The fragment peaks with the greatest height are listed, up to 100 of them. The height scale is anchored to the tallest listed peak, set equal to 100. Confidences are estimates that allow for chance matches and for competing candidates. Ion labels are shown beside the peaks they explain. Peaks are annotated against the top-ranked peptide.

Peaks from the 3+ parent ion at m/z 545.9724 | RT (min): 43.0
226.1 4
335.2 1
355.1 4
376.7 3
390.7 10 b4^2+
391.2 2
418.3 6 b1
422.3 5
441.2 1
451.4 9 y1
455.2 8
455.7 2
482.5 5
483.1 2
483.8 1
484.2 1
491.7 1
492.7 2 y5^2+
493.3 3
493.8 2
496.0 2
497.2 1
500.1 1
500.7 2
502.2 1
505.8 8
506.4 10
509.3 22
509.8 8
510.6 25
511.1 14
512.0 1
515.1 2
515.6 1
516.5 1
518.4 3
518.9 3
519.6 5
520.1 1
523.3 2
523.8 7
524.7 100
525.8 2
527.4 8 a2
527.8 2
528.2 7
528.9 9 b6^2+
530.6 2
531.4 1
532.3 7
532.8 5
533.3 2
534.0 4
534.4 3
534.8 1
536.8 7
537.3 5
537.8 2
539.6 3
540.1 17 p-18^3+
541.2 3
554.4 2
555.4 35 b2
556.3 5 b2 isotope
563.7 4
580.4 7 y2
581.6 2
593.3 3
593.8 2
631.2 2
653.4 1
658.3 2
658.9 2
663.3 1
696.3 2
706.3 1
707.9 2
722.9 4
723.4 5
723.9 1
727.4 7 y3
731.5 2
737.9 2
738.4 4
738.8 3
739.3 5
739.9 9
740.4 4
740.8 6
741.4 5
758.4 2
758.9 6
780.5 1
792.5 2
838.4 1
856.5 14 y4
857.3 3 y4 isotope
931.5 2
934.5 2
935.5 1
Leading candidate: [TMTpro]-IHPQEM[Oxidation]EK[TMTpro] (0.99)
Mods: a TMTpro tag on the N-terminus, oxidation on M6 and a TMTpro tag on K8
Chemical formula: C59[13C]14H120N14[15N]4O21S
Monoisotopic mass: 1634.8947 Da
Error: +0.4 ppm
Share of listed intensity explained: 24%
Bonds covered: 7 of 7
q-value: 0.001
Protein's organism: Streptomyces formicae

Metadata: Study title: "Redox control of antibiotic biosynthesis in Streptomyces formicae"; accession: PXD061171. The sample analysed here came from Streptomyces formicae. The sample: material: whole-cell biomass; medium: SFM agar; time: 5 days growth. The digest was prepared with trypsin. Instrument: Orbitrap Eclipse (fragmentation by CID). MS2 resolution: low (0.5 m/z tolerance).